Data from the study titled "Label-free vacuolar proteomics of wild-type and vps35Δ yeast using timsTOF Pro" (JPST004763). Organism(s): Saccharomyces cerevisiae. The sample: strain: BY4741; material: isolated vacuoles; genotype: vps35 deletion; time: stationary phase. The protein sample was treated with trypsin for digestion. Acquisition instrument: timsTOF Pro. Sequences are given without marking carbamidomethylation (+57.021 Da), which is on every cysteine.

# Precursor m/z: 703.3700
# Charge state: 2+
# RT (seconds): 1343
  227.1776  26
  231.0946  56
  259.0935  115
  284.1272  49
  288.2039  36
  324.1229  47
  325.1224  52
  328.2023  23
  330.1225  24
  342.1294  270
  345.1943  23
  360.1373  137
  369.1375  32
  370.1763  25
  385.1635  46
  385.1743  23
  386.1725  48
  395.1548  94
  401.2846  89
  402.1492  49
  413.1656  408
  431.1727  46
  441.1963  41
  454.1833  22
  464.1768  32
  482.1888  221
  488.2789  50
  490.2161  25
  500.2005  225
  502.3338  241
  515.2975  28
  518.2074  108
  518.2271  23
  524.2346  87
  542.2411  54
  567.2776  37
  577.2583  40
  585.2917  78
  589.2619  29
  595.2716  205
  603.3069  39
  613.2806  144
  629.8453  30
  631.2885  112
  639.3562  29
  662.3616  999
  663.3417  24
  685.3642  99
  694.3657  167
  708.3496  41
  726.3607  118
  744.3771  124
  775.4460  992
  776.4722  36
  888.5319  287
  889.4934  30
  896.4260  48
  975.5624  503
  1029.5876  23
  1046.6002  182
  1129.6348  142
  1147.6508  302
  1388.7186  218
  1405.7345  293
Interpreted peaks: 288.2039 y2; 401.2846 y3; 502.3338 y4; 662.3616 y5; 775.4460 y6; 888.5319 y7; 975.5624 y8; 488.2789 y8 2+; 1046.6002 y9; 1147.6508 y10; 259.0935 b2; 360.1373 b3; 431.1727 b4; 518.2074 b5; 631.2885 b6; 744.3771 b7; 1029.5876 y9-NH3; 515.2975 y9-NH3 2+; 1129.6348 y10-H2O; 629.8453 y11-H2O 2+; 342.1294 b3-H2O; 413.1656 b4-H2O; 500.2005 b5-H2O; 613.2806 b6-H2O; 726.3607 b7-H2O; 231.0946 a2; 490.2161 a5; 694.3657 precursor-H2O 2+; 1405.7345 precursor
Top hit: EETASLLCTLIR - confident, 99%
Modified residues: only the fixed ones
Monoisotopic mass: 1404.7283 Da
Mass error: -2.0 ppm
Intensity explained: 76%
Backbone bonds with an ion: 9 of 11
Protein: Serine/threonine-protein kinase TOR1 (TOR1, P35169)
Location: 728-739
Taxon: Saccharomyces cerevisiae
Observed mass: 1404.725 Da
Order not shown by the fragments: I11-R12